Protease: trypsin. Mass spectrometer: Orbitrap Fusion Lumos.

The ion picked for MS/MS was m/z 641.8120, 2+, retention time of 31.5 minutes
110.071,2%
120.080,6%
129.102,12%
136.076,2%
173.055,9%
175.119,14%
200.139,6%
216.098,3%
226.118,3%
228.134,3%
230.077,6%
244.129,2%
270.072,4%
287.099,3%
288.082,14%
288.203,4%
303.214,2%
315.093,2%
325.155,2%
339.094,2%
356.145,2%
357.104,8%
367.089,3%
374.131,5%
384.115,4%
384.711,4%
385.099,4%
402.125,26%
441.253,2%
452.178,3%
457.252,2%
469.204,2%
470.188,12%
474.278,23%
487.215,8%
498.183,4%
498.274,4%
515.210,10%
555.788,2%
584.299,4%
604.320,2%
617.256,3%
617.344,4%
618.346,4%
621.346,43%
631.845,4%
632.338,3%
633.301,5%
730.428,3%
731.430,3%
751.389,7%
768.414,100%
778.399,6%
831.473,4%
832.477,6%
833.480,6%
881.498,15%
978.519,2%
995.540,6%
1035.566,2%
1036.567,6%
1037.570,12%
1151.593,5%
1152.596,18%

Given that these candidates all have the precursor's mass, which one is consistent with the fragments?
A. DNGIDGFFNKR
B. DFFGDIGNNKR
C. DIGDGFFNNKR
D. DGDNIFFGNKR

Final answer: D, DGDNIFFGNKR.

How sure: high
Labelled peaks:
Imm-F 120.080
b2 173.055
y1 175.119
internal NI-CO 200.139
internal NI 228.134
internal DN 230.077
b3-H2O 270.072
internal GDN 287.099
b3 288.082
y2 303.214
a4 374.131
b4-H2O 384.115
y6^2+ 384.711
b4-NH3 385.099
b4 402.125
y7^2+ 441.253
y4-NH3 457.252
y4 474.278
a5 487.215
b5-NH3 498.183
y8^2+ 498.274
b5 515.210
y9^2+ 555.788
y10^2+ 584.299
y5-NH3 604.320
y5 621.346
p-NH3^2+ 633.301
y6-NH3 751.389
y6 768.414
y7 881.498
y8-NH3 978.519
y8 995.540